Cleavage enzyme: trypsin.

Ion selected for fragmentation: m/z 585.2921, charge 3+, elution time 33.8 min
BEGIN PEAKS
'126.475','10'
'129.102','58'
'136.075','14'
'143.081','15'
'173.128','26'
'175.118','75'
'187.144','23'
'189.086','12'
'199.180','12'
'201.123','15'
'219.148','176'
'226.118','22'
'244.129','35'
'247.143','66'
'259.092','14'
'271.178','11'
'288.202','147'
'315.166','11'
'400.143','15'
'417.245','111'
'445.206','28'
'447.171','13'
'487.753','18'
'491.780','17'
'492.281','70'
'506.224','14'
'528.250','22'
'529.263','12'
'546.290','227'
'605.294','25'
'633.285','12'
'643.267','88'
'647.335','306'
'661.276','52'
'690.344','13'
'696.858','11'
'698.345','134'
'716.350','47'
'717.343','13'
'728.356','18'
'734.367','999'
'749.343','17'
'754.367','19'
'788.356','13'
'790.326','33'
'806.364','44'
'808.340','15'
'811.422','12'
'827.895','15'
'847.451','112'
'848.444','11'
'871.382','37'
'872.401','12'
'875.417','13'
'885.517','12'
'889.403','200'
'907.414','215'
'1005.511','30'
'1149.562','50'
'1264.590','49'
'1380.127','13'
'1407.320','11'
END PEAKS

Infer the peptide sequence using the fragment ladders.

Converting the precursor at m/z 585.2921 (3+) to neutral mass gives 1752.854 Da.

y ladder from the C-terminus, baseline water + proton = 19.018:
y1 175.118: +156.100 = R
y2 288.202: +113.084 = L/I
y3 417.245: +129.043 = E
y4 546.290: +129.045 = E
y5 647.335: +101.045 = T
y6 734.367: +87.032 = S
y7 847.451: +113.084 = L/I
y9 1005.511: +158.060 = maybe A + S, or G + T; order not shown
y11 1149.562: +144.051 = maybe G + S; order not shown
y12 1264.590: +115.028 = D
Last y ion to whole peptide (MH+): 489.27 = residues not identified by this step

b ions, from the N-terminus, starting at a proton (1.007):
b2 247.143: +246.136 = maybe F + V; order not shown
b(n) 605.294: +358.151 = residues not identified by this step
b(n) 749.343: +144.049 = maybe G + S; order not shown
b(n) 806.364: +57.021 = G
b(n) 907.414: +101.050 = T

Joining the ladders at b 247.143 and y 1264.590: 243.14 = maybe D + K, or R + S; order not shown

These steps get as far as {246.136}{243.14}D{144.049}GTLSTEELR, leaving the gaps open. I and L are not distinguished.

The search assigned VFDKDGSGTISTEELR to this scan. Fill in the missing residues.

- VF: calculated 246.137, observed 246.136
- DK: calculated 243.122, observed 243.14
- GS: calculated 144.053, observed 144.049
Total: 1752.853 Da calculated, 1752.854 Da from the precursor.

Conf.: 99%
Assigned peaks: 173.128 (IS-28 internal), 175.118 (y1), 189.086 (ST internal), 201.123 (IS internal), 219.148 (a2), 244.129 (DK internal), 247.143 (b2), 259.092 (EE internal), 271.178 (y2-17), 288.202 (y2), 315.166 (y5-18^2+), 417.245 (y3), 445.206 (b9-18^2+), 447.171 (STEE internal), 506.224 (FDKD internal), 529.263 (y4-17), 546.290 (y4), 605.294 (b5), 647.335 (y5), 696.858 (y13^2+), 716.350 (y6-18), 717.343 (y6-17), 734.367 (y6), 749.343 (b7), 754.367 (y14^2+), 788.356 (b8-18), 806.364 (b8), 827.895 (y15^2+), 847.451 (y7), 889.403 (b9-18), 907.414 (b9), 1005.511 (y9), 1149.562 (y11), 1264.590 (y12)